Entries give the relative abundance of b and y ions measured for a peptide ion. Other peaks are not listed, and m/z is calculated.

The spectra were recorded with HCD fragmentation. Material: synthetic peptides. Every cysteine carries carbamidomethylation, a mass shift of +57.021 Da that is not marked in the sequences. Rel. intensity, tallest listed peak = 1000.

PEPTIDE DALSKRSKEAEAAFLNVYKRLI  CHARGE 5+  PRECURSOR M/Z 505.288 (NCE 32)
* peak 132.102 130 y1
* peak 187.071 282 b2
* peak 245.186 47 y2
* peak 300.155 33 b3
* peak 346.726 137 y5^2+
* peak 389.241 111 y9^3+
* peak 396.261 150 y6^2+
* peak 401.287 111 y3
* peak 405.882 45 b11^3+
* peak 429.561 43 b12^3+
* peak 453.282 323 y7^2+
* peak 508.280 43 b9^2+
* peak 509.824 618 y8^2+
* peak 515.282 213 b5
* peak 529.382 354 y4
* peak 543.799 102 b10^2+
* peak 583.358 1000 y9^2+
* peak 608.320 214 b11^2+
* peak 618.877 635 y10^2+
* peak 643.839 385 b12^2+
* peak 654.395 419 y11^2+
* peak 679.357 308 b13^2+
* peak 692.445 662 y5
* peak 718.917 90 y12^2+
* peak 741.758 152 y19^3+
* peak 752.891 206 b14^2+
* peak 754.435 91 y13^2+
* peak 791.514 221 y6
* peak 809.433 80 b15^2+
* peak 866.455 41 b16^2+
* peak 905.557 307 y7
* peak 1018.641 48 y8

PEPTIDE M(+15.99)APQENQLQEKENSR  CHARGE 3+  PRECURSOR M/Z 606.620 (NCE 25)
* peak 175.119 1 y1
* peak 219.080 183 b2
* peak 262.151 2 y2
* peak 316.133 5 b3
* peak 317.169 4 y5^2+
* peak 376.194 2 y3
* peak 381.691 1 y6^2+
* peak 444.191 4 b4
* peak 445.720 6 y7^2+
* peak 502.262 5 y8^2+
* peak 505.237 7 y4
* peak 566.291 4 y9^2+
* peak 573.234 6 b5
* peak 623.313 30 y10^2+
* peak 633.331 6 y5
* peak 687.834 46 y11^2+
* peak 751.863 31 y12^2+
* peak 762.374 9 y6
* peak 778.854 2 b13^2+
* peak 800.390 1000 y13^2+
* peak 815.335 4 b7
* peak 835.908 43 y14^2+
* peak 890.433 9 y7
* peak 928.419 1 b8
* peak 1003.517 2 y8

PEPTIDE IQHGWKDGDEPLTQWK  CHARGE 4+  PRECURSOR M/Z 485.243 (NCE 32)
* peak 147.113 552 y1
* peak 242.150 226 b2
* peak 333.192 595 y2
* peak 379.209 268 b3
* peak 386.721 167 y6^2+
* peak 389.512 53 b10^3+
* peak 421.863 90 b11^3+
* peak 436.230 175 b4
* peak 461.251 104 y3
* peak 461.730 102 b8^2+
* peak 519.244 264 b9^2+
* peak 562.298 1000 y4
* peak 583.765 601 b10^2+
* peak 622.310 153 b5
* peak 632.291 182 b11^2+
* peak 675.382 250 y5
* peak 688.833 38 b12^2+
* peak 750.405 81 b6
* peak 772.435 129 y6
* peak 865.432 47 b7

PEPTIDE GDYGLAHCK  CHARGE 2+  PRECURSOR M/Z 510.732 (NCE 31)
* peak 147.113 154 y1
* peak 173.056 76 b2
* peak 307.143 263 y2
* peak 314.665 22 y5^2+
* peak 336.119 83 b3
* peak 343.176 111 y6^2+
* peak 393.140 151 b4
* peak 424.708 1000 y7^2+
* peak 444.202 196 y3
* peak 482.221 154 y8^2+
* peak 515.240 565 y4
* peak 577.262 73 b6
* peak 628.324 178 y5
* peak 685.345 639 y6
* peak 714.321 78 b7
* peak 848.408 159 y7
* peak 874.351 31 b8

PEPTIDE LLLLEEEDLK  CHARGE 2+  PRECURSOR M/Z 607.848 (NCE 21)
* peak 147.113 40 y1
* peak 227.175 894 b2
* peak 260.197 86 y2
* peak 340.259 408 b3
* peak 375.224 30 y3
* peak 438.221 6 y7^2+
* peak 453.344 135 b4
* peak 494.763 333 y8^2+
* peak 504.266 45 y4
* peak 551.306 61 y9^2+
* peak 582.386 48 b5
* peak 633.309 142 y5
* peak 711.429 20 b6
* peak 762.352 477 y6
* peak 840.471 13 b7
* peak 875.436 608 y7
* peak 955.498 56 b8
* peak 988.520 1000 y8
* peak 1068.582 22 b9
* peak 1101.604 68 y9

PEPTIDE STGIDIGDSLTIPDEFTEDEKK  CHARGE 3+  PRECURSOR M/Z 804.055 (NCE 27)
* peak 147.113 55 y1
* peak 189.087 202 b2
* peak 246.108 164 b3
* peak 275.208 44 y2
* peak 359.193 98 b4
* peak 404.250 42 y3
* peak 474.219 200 b5
* peak 513.243 35 y8^2+
* peak 519.277 25 y4
* peak 587.304 131 b6
* peak 619.283 509 y10^2+
* peak 648.320 19 y5
* peak 675.825 82 y11^2+
* peak 726.349 40 y12^2+
* peak 749.368 65 y6
* peak 782.891 34 y13^2+
* peak 826.407 48 y14^2+
* peak 846.384 20 b9
* peak 883.920 48 y15^2+
* peak 896.436 63 y7
* peak 912.431 397 y16^2+
* peak 959.468 24 b10
* peak 968.973 149 y17^2+
* peak 1025.479 67 y8
* peak 1026.486 388 y18^2+
* peak 1060.516 35 b11
* peak 1083.028 41 y19^2+
* peak 1111.539 220 y20^2+
* peak 1140.505 34 y9
* peak 1237.558 1000 y10
* peak 1350.642 86 y11
* peak 1451.690 68 y12
* peak 1564.774 24 y13

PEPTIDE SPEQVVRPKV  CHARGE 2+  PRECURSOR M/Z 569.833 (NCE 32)
* peak 118.086 20 y1
* peak 185.092 451 b2
* peak 246.181 43 y2
* peak 314.135 321 b3
* peak 343.234 263 y3
* peak 398.719 44 b7^2+
* peak 413.269 46 y7^2+
* peak 442.193 314 b4
* peak 477.790 122 y8^2+
* peak 499.335 457 y4
* peak 511.293 147 b9^2+
* peak 526.317 923 y9^2+
* peak 541.262 268 b5
* peak 598.404 893 y5
* peak 640.330 67 b6
* peak 697.472 858 y6
* peak 796.431 399 b7
* peak 825.531 1000 y7
* peak 954.573 840 y8
* peak 1051.626 22 y9

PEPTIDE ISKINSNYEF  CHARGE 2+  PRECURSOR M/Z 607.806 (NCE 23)
* peak 166.086 1000 y1
* peak 201.123 168 b2
* peak 295.129 284 y2
* peak 329.218 97 b3
* peak 379.214 43 b7^2+
* peak 442.302 205 b4
* peak 458.192 135 y3
* peak 460.745 225 b8^2+
* peak 507.748 94 y8^2+
* peak 525.267 978 b9^2+
* peak 556.345 261 b5
* peak 572.235 50 y4
* peak 643.377 104 b6
* peak 659.267 98 y5
* peak 757.420 279 b7
* peak 773.310 99 y6
* peak 886.394 124 y7
* peak 920.484 759 b8
* peak 1014.489 248 y8
* peak 1049.526 957 b9
* peak 1101.521 338 y9

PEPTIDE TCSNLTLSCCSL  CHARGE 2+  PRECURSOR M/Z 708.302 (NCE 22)
* peak 219.134 544 y2
* peak 379.165 285 y3
* peak 539.195 475 y4
* peak 576.245 363 b5
* peak 626.227 1000 y5
* peak 677.292 264 b6
* peak 739.311 636 y6
* peak 790.376 297 b7
* peak 840.359 486 y7
* peak 953.443 445 y8

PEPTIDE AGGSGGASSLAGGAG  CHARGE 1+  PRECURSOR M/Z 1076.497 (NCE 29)
* peak 147.076 54 y2
* peak 186.087 71 b3
* peak 261.119 135 y4
* peak 273.119 164 b4
* peak 330.141 81 b5
* peak 332.156 249 y5
* peak 387.162 349 b6
* peak 445.241 293 y6
* peak 458.199 523 b7
* peak 532.273 350 y7
* peak 545.231 479 b8
* peak 619.305 401 y8
* peak 632.263 414 b9
* peak 690.342 124 y9
* peak 745.348 890 b10
* peak 747.363 90 y10
* peak 804.385 207 y11
* peak 816.385 1000 b11
* peak 873.406 435 b12
* peak 891.417 83 y12
* peak 930.428 436 b13
* peak 948.438 199 y13
* peak 1001.465 717 b14
* peak 1005.460 93 y14